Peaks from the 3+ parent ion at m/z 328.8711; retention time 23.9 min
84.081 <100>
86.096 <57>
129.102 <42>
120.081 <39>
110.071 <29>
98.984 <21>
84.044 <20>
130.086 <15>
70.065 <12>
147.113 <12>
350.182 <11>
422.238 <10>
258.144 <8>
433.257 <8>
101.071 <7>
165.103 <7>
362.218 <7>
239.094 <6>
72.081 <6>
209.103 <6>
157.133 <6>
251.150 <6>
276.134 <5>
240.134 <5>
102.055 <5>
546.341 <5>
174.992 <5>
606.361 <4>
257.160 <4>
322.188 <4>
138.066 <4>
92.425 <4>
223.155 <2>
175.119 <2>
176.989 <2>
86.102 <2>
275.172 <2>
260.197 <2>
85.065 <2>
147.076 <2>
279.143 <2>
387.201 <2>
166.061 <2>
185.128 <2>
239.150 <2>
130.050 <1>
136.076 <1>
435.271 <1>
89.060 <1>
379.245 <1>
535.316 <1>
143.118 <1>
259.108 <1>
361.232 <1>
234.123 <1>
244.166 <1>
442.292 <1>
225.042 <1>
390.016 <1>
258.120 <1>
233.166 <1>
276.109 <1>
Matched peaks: [(147.113, "y1"), (275.172, "y2"), (422.238, "y3"), (606.361, "y5"), (379.245, "b3"), (129.102, "y1-H2O"), (130.086, "y1-NH3"), (257.160, "y2-H2O"), (258.144, "y2-NH3"), (361.232, "b3-H2O"), (362.218, "b3-NH3"), (433.257, "b4-NH3"), (546.341, "b5-NH3"), (322.188, "LHA internal"), (435.271, "LHAL internal"), (84.044, "immonium Q-NH3"), (84.081, "immonium K-NH3"), (86.096, "immonium L/I"), (101.071, "immonium Q"), (110.071, "immonium H"), (120.081, "immonium F")]
Proposed peptide: KLHALFQK (confidence 0.99)
Modified residues: none; Elemental formula: C47H77N13O10; Calculated mass: 983.5916 Da; Mass error: -0.2 ppm; Share of listed intensity explained: 72%; Cleavages seen: 4 of 7; Source protein: Glycine--tRNA ligase beta subunit (glyS, Q9ZKM9); Protein's organism: Helicobacter pylori; Neutral mass: 983.591 Da; Order taken from the database: K1-H3, A4-L5

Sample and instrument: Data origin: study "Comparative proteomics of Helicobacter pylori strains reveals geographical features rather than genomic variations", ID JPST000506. The sample: organism: Helicobacter pylori. Digestion of the proteins employed trypsin.